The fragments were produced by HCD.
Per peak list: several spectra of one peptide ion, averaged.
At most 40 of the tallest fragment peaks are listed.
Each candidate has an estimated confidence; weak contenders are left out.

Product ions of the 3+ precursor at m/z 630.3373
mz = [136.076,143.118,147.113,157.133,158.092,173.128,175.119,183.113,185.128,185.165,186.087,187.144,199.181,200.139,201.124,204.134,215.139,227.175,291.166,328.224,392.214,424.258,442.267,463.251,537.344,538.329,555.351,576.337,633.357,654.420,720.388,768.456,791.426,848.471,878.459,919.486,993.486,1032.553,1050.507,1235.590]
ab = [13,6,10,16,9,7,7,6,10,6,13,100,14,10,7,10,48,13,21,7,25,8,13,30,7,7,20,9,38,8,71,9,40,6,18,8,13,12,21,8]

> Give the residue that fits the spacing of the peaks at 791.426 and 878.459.
A residue mass of 87.032, that of serine (S), matches the observed gap of 87.033.

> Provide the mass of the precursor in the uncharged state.
1887.990 Da [(m/z − 1.00728) × 3].

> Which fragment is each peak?
y_1 147.113; y_2 204.134; y_3 291.166; y_4 392.214; y_5 463.251; y_6 576.337; y_7 633.357; y_8 720.388; y_9 791.426; y_10 878.459; y_11 993.486; y_12 1050.507; y_14 1235.590; b_2 215.139; b_3 328.224; b_4 442.267; b_5 555.351; b_6 654.420; b_7 768.456; b_4-H2O 424.258; b_5-H2O 537.344; b_5-NH3 538.329; a_2 187.144; internal LA-CO 157.133; internal NA-CO 158.092; internal LA 185.128; internal NA 186.087; internal IL-CO 199.181; internal IL 227.175

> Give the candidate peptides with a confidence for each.
TILNLVNAGN[+0.9840]SASGLATSGK - 98%